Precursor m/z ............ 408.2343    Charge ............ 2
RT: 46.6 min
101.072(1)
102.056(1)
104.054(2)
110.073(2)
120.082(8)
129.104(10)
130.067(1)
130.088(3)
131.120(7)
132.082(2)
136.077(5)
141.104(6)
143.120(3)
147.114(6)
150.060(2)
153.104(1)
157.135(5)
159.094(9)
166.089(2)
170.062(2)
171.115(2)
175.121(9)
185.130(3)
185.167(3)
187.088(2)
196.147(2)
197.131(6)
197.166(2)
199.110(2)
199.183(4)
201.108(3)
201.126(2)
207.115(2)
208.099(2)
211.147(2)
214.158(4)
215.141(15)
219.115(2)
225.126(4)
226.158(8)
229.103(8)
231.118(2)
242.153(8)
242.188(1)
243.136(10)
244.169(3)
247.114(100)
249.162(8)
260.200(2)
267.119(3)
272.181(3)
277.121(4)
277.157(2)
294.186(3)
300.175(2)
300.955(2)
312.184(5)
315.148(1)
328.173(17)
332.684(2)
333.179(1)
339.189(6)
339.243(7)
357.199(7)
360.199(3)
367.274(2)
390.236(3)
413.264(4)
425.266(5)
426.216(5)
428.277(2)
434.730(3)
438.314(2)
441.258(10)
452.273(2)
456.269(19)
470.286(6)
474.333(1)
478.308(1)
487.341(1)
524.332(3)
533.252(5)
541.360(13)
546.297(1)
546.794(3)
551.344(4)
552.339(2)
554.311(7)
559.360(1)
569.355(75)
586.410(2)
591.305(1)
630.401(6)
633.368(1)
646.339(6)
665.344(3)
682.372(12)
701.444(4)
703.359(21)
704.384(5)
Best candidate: KPMVLPM
Match confidence: 0.90
Mods: none
Calculated monoisotopic mass: 814.4445 Da
Error: +11.7 ppm
Explained intensity: 45%
Cleavages seen: 5 of 6
Fragment annotation: 150.060 -> y1; 247.114 -> y2; 360.199 -> y3; 226.158 -> b2; 357.199 -> b3; 456.269 -> b4; 569.355 -> b5; 229.103 -> y2-H2O; 441.258 -> y4-H2O; 339.189 -> b3-H2O; 551.344 -> b5-H2O; 428.277 -> a4; 541.360 -> a5; 328.173 -> internal PMV; 104.054 -> immonium M

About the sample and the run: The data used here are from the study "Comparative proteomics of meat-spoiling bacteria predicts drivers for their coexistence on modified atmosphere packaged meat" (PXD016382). Sample details: material: bacterial cells; medium: meat simulation medium; time: exponential growth phase. Protease used: trypsin. Acquired on Q Exactive HF-X with HCD.